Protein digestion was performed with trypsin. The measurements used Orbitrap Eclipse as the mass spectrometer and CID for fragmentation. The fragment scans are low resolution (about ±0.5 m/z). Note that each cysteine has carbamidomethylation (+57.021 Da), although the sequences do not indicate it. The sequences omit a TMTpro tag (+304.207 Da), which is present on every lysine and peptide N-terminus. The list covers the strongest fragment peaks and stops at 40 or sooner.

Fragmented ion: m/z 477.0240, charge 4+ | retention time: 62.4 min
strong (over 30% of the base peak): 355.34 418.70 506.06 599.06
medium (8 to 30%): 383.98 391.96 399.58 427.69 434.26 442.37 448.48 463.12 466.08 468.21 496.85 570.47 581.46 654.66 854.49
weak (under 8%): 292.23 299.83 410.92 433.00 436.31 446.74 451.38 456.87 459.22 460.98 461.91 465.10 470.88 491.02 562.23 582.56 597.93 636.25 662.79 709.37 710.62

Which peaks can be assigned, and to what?
451.38 y1 +K | 391.96 y4^2 +PHP | 570.47 y7^2 +EDL | 599.06 y8^2 +G | 399.58 y8^3 | 662.79 y9^2 +Q | 442.37 y9^3 | 581.46 b2 +IY | 709.37 b3 +Q | 355.34 b3^2 | 383.98 b4^2 +G | 434.26 y1-NH3 | 448.48 y5^2 or b5^2 | 506.06 y6^2 or b6^2 | 582.56 b2 isotope

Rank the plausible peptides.
IYQGEDLPHPK - 0.99

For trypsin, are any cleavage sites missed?
No missed sites.

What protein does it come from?
Atlastin-3 (Atl3, Q91YH5), residues 331 to 341.

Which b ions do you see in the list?
b2, b3 and b4.